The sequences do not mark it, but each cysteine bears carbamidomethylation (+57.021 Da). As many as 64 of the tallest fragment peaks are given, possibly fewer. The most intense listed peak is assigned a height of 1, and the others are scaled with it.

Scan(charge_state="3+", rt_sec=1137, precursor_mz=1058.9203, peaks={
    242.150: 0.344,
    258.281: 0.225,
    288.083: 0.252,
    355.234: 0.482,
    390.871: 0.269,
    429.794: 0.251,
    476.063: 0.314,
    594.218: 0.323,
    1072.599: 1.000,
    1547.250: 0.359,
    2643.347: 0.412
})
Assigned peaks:
y10 1072.599
b2 +QI 242.150
b3 +L 355.234
Candidates, best first:
1. QILIQQALGSNDPIVYVHLPIILDETSGK (prob. 60%)
2. none of these (prob. 40%)

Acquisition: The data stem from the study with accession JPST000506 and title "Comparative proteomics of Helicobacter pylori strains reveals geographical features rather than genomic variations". Conditions of this sample: organism: Helicobacter pylori. enzyme=trypsin.